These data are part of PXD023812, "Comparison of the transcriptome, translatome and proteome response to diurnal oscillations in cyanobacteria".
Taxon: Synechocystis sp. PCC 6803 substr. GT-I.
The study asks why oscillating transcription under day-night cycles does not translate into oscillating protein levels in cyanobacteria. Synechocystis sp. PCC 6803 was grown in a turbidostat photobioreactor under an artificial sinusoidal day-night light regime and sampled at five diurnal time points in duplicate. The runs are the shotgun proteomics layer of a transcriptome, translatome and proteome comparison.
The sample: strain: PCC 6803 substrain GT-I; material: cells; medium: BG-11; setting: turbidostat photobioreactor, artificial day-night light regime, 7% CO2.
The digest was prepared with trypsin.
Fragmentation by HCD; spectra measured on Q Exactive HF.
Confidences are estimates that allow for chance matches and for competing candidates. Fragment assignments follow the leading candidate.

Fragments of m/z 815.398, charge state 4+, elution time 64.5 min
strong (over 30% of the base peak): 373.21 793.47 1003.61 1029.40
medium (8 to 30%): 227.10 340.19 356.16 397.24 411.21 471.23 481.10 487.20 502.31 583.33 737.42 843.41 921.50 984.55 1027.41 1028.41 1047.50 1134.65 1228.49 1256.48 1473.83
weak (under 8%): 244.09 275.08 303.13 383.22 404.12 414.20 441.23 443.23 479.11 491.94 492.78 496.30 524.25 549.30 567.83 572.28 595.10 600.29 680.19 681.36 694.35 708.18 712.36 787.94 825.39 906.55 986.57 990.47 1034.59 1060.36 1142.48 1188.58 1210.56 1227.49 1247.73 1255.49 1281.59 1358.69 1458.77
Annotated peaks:
y9 1003.61
y7 793.47
int. PEL 340.19
y13++ 737.42
int. PE 227.10
y7++ 397.24
y10 1134.65
b11 1047.50
y5 583.33
int. PELM 471.23
y13 1473.83
b9 843.41
y9++ 502.31
b8 712.36
int. DQ 244.09
b10 990.47
b13 1281.59
y11 1247.73
y14++ 787.94
b12 1210.56
int. TPEL 441.23
y13+++ 491.94
b8-H2O 694.35
y8 906.55
int. C[+57.0215]NE 404.12
int. PELMPL 681.36
int. C[+57.0215]N 275.08
y10++ 567.83
y3 383.22
y4 496.30
b9-H2O 825.39
b6-H2O 524.25
b5 414.20
Candidate peptides:
#1 IGAGDQGLMFGYAC[+57.0215]NETPELMPLPISLAHR: 0.99
Modified residues: carbamidomethylation on C14; Theoretical neutral mass: 3257.5672 Da; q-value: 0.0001; Protein's organism: Synechocystis sp.; Observed mass: 3257.563 Da